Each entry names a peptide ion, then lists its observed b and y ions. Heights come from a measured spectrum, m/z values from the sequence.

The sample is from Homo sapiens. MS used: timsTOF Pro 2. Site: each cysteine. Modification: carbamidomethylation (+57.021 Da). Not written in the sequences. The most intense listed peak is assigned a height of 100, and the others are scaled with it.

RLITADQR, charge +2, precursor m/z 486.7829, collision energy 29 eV
270.1924 -> 9 (b2)
303.1775 -> 42 (y2)
418.2045 -> 6 (y3)
484.3242 -> 14 (b4)
489.2416 -> 3 (y4)
555.3613 -> 11 (b5)
590.2892 -> 19 (y5)
670.3882 -> 100 (b6)
703.3734 -> 18 (y6)
798.4468 -> 5 (b7)
816.4574 -> 29 (y7)

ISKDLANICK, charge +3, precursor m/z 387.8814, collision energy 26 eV
307.1435 -> 76 (y2)
428.2504 -> 21 (b8++)
444.2453 -> 31 (b4)
534.2704 -> 100 (y4)
557.3293 -> 78 (b5)
605.3076 -> 39 (y5)
718.3916 -> 33 (y6)
833.4186 -> 47 (y7)

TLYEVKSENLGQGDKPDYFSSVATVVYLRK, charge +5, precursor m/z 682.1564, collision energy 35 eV
416.2980 -> 46 (y3)
475.2951 -> 80 (y8++)
507.2449 -> 62 (b4)
524.8293 -> 90 (y9++)
568.3453 -> 69 (y10++)
579.3613 -> 100 (y4)
589.3086 -> 48 (b10++)
606.3134 -> 55 (b5)
678.4297 -> 74 (y5)
777.4981 -> 61 (y6)
872.9670 -> 67 (y15++)
878.5458 -> 44 (y7)
949.5829 -> 20 (y8)
1064.5259 -> 38 (b9)